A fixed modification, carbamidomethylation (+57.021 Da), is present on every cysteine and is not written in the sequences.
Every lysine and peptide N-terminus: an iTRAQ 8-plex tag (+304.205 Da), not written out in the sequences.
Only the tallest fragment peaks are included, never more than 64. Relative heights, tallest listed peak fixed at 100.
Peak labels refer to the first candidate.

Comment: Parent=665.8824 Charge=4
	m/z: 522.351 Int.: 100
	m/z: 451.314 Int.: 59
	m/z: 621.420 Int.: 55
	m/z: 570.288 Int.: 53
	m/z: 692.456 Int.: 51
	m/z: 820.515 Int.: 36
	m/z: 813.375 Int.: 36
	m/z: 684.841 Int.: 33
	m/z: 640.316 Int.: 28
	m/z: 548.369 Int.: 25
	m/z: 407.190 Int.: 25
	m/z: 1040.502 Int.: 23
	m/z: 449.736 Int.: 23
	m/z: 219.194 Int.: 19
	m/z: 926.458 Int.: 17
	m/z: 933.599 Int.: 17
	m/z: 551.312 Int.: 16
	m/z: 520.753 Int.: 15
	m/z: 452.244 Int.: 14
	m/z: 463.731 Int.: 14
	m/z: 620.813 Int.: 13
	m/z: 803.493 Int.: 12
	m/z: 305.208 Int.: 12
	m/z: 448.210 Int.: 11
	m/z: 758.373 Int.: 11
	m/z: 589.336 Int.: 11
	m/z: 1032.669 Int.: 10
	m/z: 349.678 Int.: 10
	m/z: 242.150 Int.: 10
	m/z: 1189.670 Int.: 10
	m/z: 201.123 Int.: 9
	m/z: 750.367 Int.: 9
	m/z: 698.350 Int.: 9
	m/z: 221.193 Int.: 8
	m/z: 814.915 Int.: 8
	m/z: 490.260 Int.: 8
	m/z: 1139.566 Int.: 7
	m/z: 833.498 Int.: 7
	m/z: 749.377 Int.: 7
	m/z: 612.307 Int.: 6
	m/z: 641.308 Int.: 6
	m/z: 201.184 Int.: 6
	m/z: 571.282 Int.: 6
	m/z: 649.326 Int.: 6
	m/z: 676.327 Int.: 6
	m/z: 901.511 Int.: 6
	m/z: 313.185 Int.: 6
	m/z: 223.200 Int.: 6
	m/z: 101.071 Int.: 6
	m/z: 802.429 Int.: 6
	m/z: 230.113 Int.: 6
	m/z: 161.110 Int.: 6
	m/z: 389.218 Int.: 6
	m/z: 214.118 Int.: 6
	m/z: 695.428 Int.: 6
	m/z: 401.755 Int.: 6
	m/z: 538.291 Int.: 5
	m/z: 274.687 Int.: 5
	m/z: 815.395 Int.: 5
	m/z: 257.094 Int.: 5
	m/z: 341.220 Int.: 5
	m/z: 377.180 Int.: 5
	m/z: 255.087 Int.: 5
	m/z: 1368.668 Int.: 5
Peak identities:
451.31  y1 +K
522.35  y2 +A
621.42  y3 +V
692.46  y4 +A
820.52  y5 +Q
933.60  y6 +L
1032.67  y7 +V
452.24  b1 +M[Oxidation]
551.31  b2 +V
698.35  b3 +M[Oxidation]
813.38  b4 +D
926.46  b5 +I
1040.50  b6 +N
1139.57  b7 +V
1368.67  b10 +TGA
803.49  y5-17
749.38  b4-64
201.12  int. VT
214.12  int. NV
230.11  int. TGA
242.15  int. LQ
313.19  int. LQA
377.18  int. TGAF
389.22  int. GAFI
101.07  immonium Q
305.21  tag ion
Proposed peptide: M[Oxidation]VM[Oxidation]DINVTGAFIVLQAVAK
P(correct): 99%
Could also be: n/a
Molecular formula: C105[13C]14H202N28[15N]2O33S2
Precursor mass error: +3.8 ppm
Share of listed intensity explained: 55%
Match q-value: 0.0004
From protein: Uncharacterized protein (PTTT1_LOCUS44471, A0A8J9XBA4)
Residues: 136-154
Measured neutral mass: 2659.500 Da
Stretches of unproven order: T8-A10, F11-I12

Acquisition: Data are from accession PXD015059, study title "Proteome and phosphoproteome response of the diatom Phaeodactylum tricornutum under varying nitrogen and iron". Origin (species): Phaeodactylum tricornutum. Sample conditions: material: cells. Proteins were proteolysed with trypsin. Instrument for these spectra: LTQ Orbitrap Velos.